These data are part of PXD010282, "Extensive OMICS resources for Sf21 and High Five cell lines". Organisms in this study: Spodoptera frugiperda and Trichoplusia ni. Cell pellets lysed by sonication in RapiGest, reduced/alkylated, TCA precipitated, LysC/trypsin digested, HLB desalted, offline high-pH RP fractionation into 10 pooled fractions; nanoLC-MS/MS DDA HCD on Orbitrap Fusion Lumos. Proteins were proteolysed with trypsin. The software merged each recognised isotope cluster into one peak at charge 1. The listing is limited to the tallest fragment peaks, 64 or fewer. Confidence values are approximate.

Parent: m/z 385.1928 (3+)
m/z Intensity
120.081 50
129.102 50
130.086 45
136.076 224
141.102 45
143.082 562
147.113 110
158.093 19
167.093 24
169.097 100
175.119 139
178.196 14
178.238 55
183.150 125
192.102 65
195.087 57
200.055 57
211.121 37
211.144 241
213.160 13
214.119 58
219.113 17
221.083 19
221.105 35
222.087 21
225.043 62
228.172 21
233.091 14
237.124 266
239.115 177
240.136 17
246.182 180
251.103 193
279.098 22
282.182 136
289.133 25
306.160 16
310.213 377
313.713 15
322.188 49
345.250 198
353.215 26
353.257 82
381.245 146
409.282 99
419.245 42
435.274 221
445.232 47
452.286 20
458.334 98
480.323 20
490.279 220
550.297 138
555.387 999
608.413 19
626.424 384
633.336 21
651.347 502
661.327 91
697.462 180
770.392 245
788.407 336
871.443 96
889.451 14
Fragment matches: 651.35 -> y5; 788.41 -> y6; 237.12 -> a2; 770.39 -> y6-H2O; 136.08 -> imm(Y); 435.27 -> y3; 175.12 -> y1; 550.30 -> y4; 871.44 -> y7-H2O; 120.08 -> imm(F); 322.19 -> y2; 445.23 -> y7 2+; 633.34 -> y5-H2O; 158.09 -> y1-NH3; 889.45 -> y7
Peptide call: TYTHTDLFR
Est. probability: 99%
Modifications: none; Theoretical neutral mass: 1152.5564 Da; Error: +0.2 ppm; Share of listed intensity explained: 30%; Backbone bonds with an ion: 7 of 8; Protein match: Kelch domain-containing protein 4 (LOC113492962, A0A7E5VE23); Residues: 266-274; Species: Trichoplusia ni; Observed mass: 1152.557 Da; Order not shown by the fragments: T1-Y2